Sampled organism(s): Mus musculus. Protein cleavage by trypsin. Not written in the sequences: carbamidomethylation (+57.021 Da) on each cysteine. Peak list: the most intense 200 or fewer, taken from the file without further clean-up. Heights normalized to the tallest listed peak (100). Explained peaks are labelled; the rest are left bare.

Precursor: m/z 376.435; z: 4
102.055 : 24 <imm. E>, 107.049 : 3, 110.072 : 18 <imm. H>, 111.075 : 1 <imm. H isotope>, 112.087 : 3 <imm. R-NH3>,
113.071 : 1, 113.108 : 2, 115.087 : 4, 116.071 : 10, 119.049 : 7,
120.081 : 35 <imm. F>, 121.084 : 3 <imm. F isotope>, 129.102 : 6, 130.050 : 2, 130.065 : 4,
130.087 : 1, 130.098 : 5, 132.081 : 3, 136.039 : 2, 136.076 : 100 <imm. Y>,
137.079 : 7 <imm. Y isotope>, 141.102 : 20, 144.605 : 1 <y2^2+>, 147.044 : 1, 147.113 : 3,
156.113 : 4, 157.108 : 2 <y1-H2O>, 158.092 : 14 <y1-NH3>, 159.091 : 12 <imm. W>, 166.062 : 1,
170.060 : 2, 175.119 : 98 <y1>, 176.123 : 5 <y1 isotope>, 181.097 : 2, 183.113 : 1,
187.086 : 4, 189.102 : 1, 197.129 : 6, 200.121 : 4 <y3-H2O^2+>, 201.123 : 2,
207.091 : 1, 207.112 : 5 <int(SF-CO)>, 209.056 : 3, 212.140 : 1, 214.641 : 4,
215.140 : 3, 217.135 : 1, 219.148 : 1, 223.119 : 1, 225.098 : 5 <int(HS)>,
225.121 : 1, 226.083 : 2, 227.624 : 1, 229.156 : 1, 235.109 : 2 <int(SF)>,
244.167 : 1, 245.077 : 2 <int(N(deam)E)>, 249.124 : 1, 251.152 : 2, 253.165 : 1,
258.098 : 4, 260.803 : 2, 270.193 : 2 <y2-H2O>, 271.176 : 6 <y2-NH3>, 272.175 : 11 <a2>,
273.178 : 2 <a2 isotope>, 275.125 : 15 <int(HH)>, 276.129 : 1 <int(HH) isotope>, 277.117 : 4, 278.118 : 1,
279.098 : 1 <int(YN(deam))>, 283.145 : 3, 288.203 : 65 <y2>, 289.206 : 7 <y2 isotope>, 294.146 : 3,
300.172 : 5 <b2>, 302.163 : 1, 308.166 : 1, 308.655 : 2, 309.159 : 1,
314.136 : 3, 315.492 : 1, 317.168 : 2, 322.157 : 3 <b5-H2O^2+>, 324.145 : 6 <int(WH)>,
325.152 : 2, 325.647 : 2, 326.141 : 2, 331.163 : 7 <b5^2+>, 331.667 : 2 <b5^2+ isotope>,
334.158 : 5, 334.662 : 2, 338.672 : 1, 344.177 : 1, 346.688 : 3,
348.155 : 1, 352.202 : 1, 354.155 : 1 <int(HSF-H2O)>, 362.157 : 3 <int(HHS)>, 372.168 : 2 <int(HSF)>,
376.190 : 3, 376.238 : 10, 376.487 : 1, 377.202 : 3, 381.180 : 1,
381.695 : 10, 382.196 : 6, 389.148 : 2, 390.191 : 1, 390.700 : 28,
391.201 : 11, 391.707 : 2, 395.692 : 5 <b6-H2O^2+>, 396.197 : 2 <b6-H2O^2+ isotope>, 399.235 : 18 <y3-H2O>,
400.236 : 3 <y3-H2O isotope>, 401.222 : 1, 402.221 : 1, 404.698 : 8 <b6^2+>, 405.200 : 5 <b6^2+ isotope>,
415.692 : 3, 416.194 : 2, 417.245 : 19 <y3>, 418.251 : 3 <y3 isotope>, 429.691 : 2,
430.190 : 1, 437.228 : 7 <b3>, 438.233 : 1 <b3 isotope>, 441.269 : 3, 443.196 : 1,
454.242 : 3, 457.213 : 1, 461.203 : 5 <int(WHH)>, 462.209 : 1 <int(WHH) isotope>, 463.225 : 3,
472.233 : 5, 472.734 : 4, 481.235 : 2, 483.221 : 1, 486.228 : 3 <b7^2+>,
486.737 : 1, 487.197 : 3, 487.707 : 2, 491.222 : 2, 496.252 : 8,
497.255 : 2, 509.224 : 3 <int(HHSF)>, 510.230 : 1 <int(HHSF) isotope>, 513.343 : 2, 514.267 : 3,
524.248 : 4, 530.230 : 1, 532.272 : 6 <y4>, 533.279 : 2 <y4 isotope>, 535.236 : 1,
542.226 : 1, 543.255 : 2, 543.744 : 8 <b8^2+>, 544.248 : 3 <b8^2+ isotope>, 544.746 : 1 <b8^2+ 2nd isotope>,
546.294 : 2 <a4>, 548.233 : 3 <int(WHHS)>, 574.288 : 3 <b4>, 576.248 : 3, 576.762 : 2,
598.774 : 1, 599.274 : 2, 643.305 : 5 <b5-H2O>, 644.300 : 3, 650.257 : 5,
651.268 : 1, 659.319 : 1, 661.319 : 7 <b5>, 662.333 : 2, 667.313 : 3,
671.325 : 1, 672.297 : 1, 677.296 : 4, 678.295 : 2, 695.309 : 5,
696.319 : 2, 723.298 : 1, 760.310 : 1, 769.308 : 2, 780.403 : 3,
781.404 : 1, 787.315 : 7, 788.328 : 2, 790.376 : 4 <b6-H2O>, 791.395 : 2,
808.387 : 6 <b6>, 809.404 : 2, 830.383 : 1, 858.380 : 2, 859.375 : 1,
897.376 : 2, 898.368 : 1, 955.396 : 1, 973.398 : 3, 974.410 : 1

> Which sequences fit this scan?
IWHHSFYN(deam)ELR (confident, 99%)